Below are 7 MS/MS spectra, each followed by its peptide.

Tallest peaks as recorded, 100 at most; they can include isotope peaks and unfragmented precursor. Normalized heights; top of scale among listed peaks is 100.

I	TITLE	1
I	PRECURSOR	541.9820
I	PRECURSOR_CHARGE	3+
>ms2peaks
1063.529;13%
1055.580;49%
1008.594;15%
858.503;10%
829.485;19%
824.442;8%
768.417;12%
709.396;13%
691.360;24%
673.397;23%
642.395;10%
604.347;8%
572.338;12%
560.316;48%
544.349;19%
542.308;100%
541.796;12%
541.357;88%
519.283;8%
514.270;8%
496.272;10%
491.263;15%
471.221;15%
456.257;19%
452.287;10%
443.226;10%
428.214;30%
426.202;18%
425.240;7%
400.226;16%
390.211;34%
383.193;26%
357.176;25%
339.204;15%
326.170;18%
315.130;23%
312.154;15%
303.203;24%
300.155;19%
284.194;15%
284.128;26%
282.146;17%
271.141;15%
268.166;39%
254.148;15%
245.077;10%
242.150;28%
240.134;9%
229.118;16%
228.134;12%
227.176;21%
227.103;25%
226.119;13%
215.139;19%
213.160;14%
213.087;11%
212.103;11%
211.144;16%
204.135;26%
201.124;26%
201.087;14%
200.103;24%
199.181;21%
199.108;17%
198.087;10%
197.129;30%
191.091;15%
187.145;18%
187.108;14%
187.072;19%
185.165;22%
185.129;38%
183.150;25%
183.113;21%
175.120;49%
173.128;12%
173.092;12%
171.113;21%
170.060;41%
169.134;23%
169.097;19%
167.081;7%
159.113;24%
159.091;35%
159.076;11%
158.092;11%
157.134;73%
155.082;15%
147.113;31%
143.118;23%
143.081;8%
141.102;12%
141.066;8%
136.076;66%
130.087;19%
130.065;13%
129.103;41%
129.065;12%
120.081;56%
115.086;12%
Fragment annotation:
147.113  y1 +K
204.135  y2 +G
303.203  y3 +V
544.349  y6 +GAI
673.397  y7 +E
829.485  y9 +GV
1055.580  y11 +PE
185.129  b2 +AI
129.103  y1-H2O
130.087  y1-NH3
187.108  y2-NH3
519.283  y11-H2O++
339.204  b4-H2O
452.287  b5-H2O
157.134  a2
Leading candidate: AIATLVPEGVEGAIVGK
Match probability: 0.99
Not ruled out: nothing close

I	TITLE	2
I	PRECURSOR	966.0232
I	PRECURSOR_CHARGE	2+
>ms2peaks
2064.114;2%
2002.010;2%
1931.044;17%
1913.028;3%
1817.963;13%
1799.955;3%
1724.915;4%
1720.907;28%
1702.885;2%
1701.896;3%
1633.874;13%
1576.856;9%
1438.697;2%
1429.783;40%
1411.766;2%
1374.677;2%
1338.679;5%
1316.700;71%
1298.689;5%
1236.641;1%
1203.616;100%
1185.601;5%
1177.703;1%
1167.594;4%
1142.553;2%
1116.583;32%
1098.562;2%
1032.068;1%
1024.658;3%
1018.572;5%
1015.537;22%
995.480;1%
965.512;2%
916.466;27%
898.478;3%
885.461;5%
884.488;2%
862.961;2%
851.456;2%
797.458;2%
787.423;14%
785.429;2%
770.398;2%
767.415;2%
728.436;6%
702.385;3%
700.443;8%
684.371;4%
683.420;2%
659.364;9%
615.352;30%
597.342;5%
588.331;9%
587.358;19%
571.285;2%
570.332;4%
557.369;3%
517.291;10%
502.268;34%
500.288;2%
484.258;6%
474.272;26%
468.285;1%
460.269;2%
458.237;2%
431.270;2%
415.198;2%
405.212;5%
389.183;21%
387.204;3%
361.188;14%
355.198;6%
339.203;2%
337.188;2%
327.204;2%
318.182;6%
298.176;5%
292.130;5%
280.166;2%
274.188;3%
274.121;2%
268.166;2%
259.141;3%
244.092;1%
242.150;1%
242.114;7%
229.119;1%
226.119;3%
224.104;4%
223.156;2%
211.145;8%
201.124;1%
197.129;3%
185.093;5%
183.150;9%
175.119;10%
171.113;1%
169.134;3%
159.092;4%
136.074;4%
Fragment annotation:
175.119  y1 +R
274.188  y2 +V
460.269  y3 +W
517.291  y4 +G
588.331  y5 +A
659.364  y6 +A
787.423  y7 +Q
916.466  y8 +E
1015.537  y9 +V
1116.583  y10 +T
1203.616  y11 +S
1316.700  y12 +L
1429.783  y13 +L
1576.856  y14 +F
1633.874  y15 +G
1720.907  y16 +S
1817.963  y17 +P
211.145  b2 +LP
298.176  b3 +S
355.198  b4 +G
502.268  b5 +F
615.352  b6 +L
728.436  b7 +L
770.398  y7-NH3
1185.601  y11-H2O
1298.689  y12-H2O
1411.766  y13-H2O
1799.955  y17-H2O
280.166  b3-H2O
337.188  b4-H2O
484.258  b5-H2O
597.342  b6-H2O
797.458  b8-H2O
183.150  a2
327.204  a4
474.272  a5
587.358  a6
700.443  a7
1931.044  parent
185.093  int. PS
201.124  int. LS
224.104  int. PSG-H2O
229.119  int. VE
242.114  int. PSG
274.121  int. SGF-H2O
292.130  int. SGF
318.182  int. GFL
389.183  int. PSGF
405.212  int. SGFL
431.270  int. GFLL
159.092  imm. W
Leading candidate: LPSGFLLSTVEQAAGWVR
Match probability: 0.99
Not ruled out: nothing close

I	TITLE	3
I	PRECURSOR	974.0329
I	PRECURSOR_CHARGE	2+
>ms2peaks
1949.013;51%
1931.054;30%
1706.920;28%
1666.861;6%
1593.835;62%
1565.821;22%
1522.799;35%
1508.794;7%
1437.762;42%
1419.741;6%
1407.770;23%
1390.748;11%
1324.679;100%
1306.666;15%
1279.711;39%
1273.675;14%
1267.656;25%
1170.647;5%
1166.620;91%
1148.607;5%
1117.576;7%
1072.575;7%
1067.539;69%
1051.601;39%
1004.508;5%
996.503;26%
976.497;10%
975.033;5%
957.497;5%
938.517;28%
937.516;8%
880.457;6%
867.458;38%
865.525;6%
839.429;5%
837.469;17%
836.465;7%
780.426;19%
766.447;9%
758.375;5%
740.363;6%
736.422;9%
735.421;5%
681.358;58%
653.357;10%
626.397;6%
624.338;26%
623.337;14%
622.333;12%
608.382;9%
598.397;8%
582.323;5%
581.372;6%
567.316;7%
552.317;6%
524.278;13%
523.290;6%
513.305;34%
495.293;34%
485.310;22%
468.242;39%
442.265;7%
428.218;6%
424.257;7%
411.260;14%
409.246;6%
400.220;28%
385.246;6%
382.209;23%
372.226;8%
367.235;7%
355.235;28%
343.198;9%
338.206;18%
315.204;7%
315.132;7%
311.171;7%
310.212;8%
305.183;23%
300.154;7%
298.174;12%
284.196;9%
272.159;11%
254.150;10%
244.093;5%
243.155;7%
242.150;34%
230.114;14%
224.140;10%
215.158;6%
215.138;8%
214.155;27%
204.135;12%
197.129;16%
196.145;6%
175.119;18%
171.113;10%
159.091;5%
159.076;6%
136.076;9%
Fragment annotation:
175.119  y1 +R
622.333  y6
735.421  y7 +L
836.465  y8 +T
937.516  y9 +T
242.150  b2 +QL
355.235  b3 +I
1148.607  y11-NH3
224.140  b2-H2O
338.206  b3-NH3
409.246  b4-NH3
523.290  b5-H2O
524.278  b5-NH3
214.155  a2
136.076  imm. Y
215.158  a2 isotope
243.155  b2 isotope
Leading candidate: QLIADQLDLTTLGAGYVR
Match probability: 0.90
Not ruled out: nothing close

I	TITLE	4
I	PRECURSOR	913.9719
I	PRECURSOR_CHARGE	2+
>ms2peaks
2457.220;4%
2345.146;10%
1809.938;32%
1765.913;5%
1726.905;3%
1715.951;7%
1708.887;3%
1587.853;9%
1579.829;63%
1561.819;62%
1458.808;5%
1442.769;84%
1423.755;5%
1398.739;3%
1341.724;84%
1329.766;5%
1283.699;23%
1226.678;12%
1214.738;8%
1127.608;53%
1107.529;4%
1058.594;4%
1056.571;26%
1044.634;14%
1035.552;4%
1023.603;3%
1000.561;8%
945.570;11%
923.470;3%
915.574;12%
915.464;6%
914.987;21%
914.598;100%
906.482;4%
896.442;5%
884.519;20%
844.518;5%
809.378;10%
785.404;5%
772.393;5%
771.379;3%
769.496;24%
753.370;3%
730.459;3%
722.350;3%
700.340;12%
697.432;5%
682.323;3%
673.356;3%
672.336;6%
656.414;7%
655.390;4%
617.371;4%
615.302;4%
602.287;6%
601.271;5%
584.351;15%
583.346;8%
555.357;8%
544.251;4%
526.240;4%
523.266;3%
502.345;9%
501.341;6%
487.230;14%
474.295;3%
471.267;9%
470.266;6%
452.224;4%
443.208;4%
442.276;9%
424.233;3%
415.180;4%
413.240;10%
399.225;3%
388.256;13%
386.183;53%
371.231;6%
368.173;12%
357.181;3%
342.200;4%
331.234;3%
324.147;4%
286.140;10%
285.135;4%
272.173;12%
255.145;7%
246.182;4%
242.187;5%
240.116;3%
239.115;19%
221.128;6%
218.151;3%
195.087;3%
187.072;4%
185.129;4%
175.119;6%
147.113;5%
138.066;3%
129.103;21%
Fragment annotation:
175.119  y1 +R
272.173  y2 +P
442.276  y4 +GL
555.357  y5 +L
656.414  y6 +T
769.496  y7 +I
884.519  y8 +D
1056.571  y10 +GD
1127.608  y11 +A
1226.678  y12 +V
1283.699  y13 +G
386.183  b3 +TFH
487.230  b4 +T
544.251  b5 +G
601.271  b6 +G
700.340  b7 +V
771.379  b8 +A
255.145  y2-NH3
1423.755  y15-H2O
368.173  b3-H2O
526.240  b5-H2O
753.370  b8-H2O
221.128  a2
443.208  int. FHTG
Leading candidate: TFHTGGVAGDDITLGLPR
Match probability: 0.99
Not ruled out: nothing close

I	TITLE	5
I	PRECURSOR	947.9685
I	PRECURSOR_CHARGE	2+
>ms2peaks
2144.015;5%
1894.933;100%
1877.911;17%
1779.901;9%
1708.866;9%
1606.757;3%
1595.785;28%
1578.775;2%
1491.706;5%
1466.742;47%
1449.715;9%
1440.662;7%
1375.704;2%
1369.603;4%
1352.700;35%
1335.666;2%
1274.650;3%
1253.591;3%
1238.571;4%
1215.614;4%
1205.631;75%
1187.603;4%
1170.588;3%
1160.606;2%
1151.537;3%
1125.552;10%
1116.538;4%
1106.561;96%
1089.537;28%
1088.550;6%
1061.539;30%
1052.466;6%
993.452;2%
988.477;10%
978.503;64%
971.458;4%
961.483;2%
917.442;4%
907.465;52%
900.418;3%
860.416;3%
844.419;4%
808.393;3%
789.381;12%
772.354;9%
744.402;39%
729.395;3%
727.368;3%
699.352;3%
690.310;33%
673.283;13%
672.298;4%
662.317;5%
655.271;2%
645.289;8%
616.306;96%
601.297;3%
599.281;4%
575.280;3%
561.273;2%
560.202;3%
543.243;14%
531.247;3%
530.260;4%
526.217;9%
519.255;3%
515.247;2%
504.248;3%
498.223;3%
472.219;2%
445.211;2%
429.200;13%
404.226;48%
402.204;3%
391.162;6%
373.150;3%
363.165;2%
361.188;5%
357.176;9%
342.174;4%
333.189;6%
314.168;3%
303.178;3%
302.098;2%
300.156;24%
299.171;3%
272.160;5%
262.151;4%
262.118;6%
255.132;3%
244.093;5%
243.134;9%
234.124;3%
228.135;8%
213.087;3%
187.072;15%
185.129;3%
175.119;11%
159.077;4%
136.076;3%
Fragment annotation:
175.119  y1 +R
262.151  y2 +S
333.189  y3 +A
404.226  y4 +A
519.255  y5 +D
616.306  y6 +P
744.402  y7 +K
907.465  y8 +Y
978.503  y9 +A
1106.561  y10 +Q
1205.631  y11 +V
1352.700  y12 +F
1466.742  y13 +N
1595.785  y14 +E
1708.866  y15 +L
1779.901  y16 +A
187.072  b2 +DA
300.156  b3 +L
429.200  b4 +E
543.243  b5 +N
690.310  b6 +F
789.381  b7 +V
917.442  b8 +Q
988.477  b9 +A
1151.537  b10 +Y
1491.706  b13 +KPD
599.281  y6-NH3
961.483  y9-NH3
1088.550  y10-H2O
1089.537  y10-NH3
1335.666  y12-NH3
1449.715  y13-NH3
526.217  b5-NH3
672.298  b6-H2O
673.283  b6-NH3
772.354  b7-NH3
900.418  b8-NH3
971.458  b9-NH3
808.393  b15-H2O++
159.077  a2
272.160  a3
515.247  a5
662.317  a6
1894.933  parent
185.129  int. AL
213.087  int. PD
228.135  int. VQ
234.124  int. NF-CO
243.134  int. LE
244.093  int. EN
262.118  int. NF
299.171  int. VQA
357.176  int. LEN
361.188  int. NFV
363.165  int. QAY
373.150  int. ENF-H2O
391.162  int. ENF
504.248  int. LENF
136.076  imm. Y
Leading candidate: DALENFVQAYKPDAASR
Match probability: 0.99
Not ruled out: nothing close

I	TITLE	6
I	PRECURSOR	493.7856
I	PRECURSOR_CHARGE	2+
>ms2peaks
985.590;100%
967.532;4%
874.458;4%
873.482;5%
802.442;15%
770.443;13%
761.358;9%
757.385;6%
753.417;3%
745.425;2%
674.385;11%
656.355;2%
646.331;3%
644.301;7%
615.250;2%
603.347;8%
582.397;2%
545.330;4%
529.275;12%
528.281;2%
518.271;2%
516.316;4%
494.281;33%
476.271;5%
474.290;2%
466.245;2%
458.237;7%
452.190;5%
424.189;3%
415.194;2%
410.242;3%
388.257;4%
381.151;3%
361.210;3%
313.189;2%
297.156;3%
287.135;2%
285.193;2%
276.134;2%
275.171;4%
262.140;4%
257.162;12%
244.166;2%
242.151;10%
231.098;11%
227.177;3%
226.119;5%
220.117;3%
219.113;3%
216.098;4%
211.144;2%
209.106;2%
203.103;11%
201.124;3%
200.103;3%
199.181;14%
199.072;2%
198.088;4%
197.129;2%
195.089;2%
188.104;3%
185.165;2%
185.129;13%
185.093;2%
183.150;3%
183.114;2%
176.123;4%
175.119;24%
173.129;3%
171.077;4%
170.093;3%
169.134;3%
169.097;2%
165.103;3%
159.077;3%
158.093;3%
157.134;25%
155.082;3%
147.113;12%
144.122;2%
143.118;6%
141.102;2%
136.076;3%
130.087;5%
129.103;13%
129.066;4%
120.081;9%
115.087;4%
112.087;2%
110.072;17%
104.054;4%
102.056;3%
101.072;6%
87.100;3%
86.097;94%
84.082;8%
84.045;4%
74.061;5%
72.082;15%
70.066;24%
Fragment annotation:
147.113  y1 +K
275.171  y2 +Q
388.257  y3 +L
516.316  y5 +GA
603.347  y6 +S
674.385  y7 +A
745.425  y8 +A
802.442  y9 +G
873.482  y10 +A
185.129  b2 +LA
242.151  b3 +G
313.189  b4 +A
528.281  b7 +ASG
129.103  y1-H2O
130.087  y1-NH3
257.162  y2-H2O
157.134  a2
285.193  a4
198.088  int. ASG-H2O
200.103  int. AGA
216.098  int. ASG
287.135  int. GAAS
84.045  imm. Q-NH3
84.082  imm. K-NH3
86.097  imm. L/I
101.072  imm. Q
87.100  imm. L/I isotope
Leading candidate: LAGAASGALQK
Match probability: 0.99
Not ruled out: nothing close

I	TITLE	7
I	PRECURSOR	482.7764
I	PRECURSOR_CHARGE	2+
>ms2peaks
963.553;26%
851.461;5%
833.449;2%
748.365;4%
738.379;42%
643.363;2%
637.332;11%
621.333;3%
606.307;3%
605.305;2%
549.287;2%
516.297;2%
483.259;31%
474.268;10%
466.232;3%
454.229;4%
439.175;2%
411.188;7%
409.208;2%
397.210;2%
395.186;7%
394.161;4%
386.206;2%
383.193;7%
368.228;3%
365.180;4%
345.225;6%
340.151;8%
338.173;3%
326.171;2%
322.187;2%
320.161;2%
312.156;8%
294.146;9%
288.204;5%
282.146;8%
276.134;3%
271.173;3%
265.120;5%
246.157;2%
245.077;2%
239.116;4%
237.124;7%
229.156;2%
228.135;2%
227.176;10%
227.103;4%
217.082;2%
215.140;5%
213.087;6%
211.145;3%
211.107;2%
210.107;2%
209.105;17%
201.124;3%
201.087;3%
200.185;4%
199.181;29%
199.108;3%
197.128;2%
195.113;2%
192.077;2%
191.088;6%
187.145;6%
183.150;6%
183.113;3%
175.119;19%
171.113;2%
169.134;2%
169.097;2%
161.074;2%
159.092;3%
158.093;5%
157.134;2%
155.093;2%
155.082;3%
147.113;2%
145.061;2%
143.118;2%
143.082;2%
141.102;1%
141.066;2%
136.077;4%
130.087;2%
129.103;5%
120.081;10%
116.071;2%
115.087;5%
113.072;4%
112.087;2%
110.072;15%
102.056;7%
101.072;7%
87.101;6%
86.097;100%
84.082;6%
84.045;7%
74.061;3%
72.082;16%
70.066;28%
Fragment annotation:
175.119  y1 +R
246.157  y2 +A
345.225  y3 +V
474.268  y4 +E
637.332  y5 +Y
738.379  y6 +T
851.461  y7 +L
227.176  b2 +LL
158.093  y1-NH3
833.449  y7-H2O
199.181  a2
143.118  int. VA-CO
171.113  int. VA
187.145  int. LT-CO
197.128  int. LT-H2O
215.140  int. LT
237.124  int. TY-CO
265.120  int. TY
394.161  int. TYE
72.082  imm. V
74.061  imm. T
84.045  imm. E-H2O
86.097  imm. L/I
102.056  imm. E
112.087  imm. R-NH3
136.077  imm. Y
87.101  imm. L/I isotope
200.185  a2 isotope
Leading candidate: LLTYEVAR
Match probability: 0.99
Not ruled out: nothing close

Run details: In terms of species, the sample is from Streptomyces rimosus subsp. rimosus. The peptides result from digestion with trypsin. Data were collected on Q Exactive HF. Fragment m/z values are singly charged equivalents where a charge could be assigned, and as recorded otherwise.